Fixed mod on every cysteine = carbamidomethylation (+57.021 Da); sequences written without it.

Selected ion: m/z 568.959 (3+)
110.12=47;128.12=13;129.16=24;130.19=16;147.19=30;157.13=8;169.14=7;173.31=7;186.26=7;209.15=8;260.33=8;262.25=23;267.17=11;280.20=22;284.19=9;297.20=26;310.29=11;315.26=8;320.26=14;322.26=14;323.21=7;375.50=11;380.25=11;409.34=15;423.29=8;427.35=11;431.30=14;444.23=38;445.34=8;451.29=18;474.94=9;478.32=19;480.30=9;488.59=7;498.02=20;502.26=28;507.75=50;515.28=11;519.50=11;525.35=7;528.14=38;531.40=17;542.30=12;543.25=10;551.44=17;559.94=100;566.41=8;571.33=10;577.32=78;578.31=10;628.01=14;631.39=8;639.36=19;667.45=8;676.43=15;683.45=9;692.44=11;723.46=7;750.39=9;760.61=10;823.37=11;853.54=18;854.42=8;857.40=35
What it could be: {"LAHELADTSQHGGQLK": "99%"}
Modifications: none
Formula: C72H117N23O25
Theoretical neutral mass: 1703.8591 Da
Cleavages seen: 10 of 15
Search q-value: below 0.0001
Protein: Uncharacterized protein (SPN3US_0211, G5DEV4)
Position in protein: 99-114
Species: Salmonella phage
Observed mass: 1703.855 Da
Annotated peaks: 110.12 = imm H; 129.16 = y1-H2O; 147.19 = y1; 157.13 = a2; 260.33 = y2; 320.26 = y6^2; 322.26 = b3; 423.29 = a4; 427.35 = y4-H2O; 445.34 = y4; 451.29 = b4; 478.32 = y9^2; 502.26 = y5; 507.75 = y14^3; 571.33 = y11^2; 628.01 = y12^2; 639.36 = y6; 692.44 = y13^2; 723.46 = b14^2; 750.39 = b7

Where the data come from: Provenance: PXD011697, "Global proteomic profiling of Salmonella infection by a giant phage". Organism(s): Salmonella phage SPN3US. The peptides result from digestion with trypsin. Analysis was carried out on Orbitrap Fusion Lumos. Low-resolution MS/MS; allow 0.5 m/z on fragment masses.